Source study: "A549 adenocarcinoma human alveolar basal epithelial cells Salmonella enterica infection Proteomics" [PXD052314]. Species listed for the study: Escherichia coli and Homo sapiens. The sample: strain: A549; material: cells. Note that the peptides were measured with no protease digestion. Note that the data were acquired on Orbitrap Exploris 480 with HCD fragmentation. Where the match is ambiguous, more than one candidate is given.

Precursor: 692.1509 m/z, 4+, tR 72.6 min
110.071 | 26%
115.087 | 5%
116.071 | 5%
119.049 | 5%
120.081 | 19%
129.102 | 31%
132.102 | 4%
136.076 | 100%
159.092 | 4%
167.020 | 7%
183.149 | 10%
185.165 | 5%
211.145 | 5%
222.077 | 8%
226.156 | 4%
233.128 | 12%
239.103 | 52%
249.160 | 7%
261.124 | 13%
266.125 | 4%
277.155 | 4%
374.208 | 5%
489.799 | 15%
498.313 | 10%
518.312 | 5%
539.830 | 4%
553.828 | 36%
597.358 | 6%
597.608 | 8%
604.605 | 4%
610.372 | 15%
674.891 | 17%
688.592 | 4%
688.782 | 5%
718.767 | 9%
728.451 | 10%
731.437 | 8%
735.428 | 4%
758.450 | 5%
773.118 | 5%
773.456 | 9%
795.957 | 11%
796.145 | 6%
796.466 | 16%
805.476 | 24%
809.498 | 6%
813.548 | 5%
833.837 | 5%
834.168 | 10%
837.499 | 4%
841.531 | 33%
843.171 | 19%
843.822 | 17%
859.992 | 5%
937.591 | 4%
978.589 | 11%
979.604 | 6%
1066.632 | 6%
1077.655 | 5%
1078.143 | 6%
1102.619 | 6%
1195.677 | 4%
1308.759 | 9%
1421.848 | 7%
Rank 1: RIFTPLLHQIELEKPKPIPYIYG [high, 99%]
Modifications: none
Formula: C134H209N31O32
Theoretical neutral mass: 2764.5680 Da
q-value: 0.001
Source protein: Glucose-6-phosphate 1-dehydrogenase (G6PD, P11413)
Protein's organism: Homo sapiens
Fragment matches: 110.07 is H immonium; 120.08 is F immonium; 136.08 is Y immonium; 183.15 is internal-PL-CO; 211.15 is internal-PL; 226.16 is internal-KP; 233.13 is internal-PY-CO; 239.10 is y2; 249.16 is internal-YI-CO; 261.12 is internal-PY; 266.13 is internal-HQ; 277.16 is internal-YI; 374.21 is internal-IPY; 489.80 is b8++; 518.31 is b4; 553.83 is b9++; 597.36 is b5-H2O; 610.37 is b10++; 674.89 is b11++; 718.77 is b18+++; 728.45 is b6; 731.44 is b12++; 795.96 is b13++; 796.47 is b13++ M+1; 805.48 is b20+++; 841.53 is b7; 843.17 is b21+++; 859.99 is b14++; 978.59 is b8; 1077.66 is b18++